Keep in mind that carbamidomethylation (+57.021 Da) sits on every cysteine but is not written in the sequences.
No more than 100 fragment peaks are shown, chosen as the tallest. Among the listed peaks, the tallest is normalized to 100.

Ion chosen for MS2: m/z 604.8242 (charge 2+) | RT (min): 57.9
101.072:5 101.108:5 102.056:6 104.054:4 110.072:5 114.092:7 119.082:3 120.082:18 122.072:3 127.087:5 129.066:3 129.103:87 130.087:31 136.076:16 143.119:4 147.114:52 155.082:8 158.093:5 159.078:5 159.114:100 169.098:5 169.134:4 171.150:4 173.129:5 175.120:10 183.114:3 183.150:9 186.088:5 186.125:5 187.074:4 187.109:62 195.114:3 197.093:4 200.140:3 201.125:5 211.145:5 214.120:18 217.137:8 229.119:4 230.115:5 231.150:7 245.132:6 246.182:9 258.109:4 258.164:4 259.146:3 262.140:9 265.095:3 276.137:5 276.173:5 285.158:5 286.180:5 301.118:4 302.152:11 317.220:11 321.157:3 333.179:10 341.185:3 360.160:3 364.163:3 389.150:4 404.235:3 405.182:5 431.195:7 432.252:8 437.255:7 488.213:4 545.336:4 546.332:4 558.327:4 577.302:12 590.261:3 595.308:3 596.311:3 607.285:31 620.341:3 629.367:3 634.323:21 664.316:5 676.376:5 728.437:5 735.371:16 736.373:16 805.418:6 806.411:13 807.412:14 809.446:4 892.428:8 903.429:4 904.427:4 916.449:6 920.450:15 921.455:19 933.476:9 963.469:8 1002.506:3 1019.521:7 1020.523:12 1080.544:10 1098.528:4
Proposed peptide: KFQEMIDAVK (confident, 99%)
Modifications: none
Chemical formula: C54H89N13O16S
Explained intensity: 34%
Bonds covered: 9 of 9
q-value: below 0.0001
Observed mass: 1207.634 Da
Order taken from the database: none
Fragment matches: y1-H2O at 129.103 | y1 at 147.114 | y1-NH3 at 130.087 | immonium F at 120.082 | y3 at 317.220 | y9 at 1080.544 | y2 at 246.182 | y8 at 933.476 | b8 at 963.469 | b7 at 892.428 | y4 at 432.252 | internal MIDA at 431.195 | immonium E at 102.056 | y7 at 805.418 | y8-NH3 at 916.449 | a1 at 101.108 | b2 at 276.173 | immonium Q at 101.072 | internal FQE at 405.182 | b5 at 664.316 | y6 at 676.376 | immonium M at 104.054 | y5 at 545.336 | b2-H2O at 258.164 | internal QEM at 389.150 | internal MID at 360.160 | parent-NH3++ at 596.311 | b3 at 404.235 | b2-NH3 at 259.146
Further peaks fit a co-eluting peptide: SVVNATGPFADK (2+), giving b2 at 187.109 | y2 at 262.140 | b3 at 286.180 | y3 at 333.179 | y5 at 577.302 | y6 at 634.323 | y7 at 735.371 | y8 at 806.411 | y9 at 920.450 | y10 at 1019.521

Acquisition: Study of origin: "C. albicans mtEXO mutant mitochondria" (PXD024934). The sample was taken from Candida albicans. Experimental condition: material: isolated mitochondria; extract: FASP trypsin digest. The peptides come from proteins digested with trypsin. The peptide ions were fragmented by HCD; the mass spectrometer was LTQ Orbitrap Elite.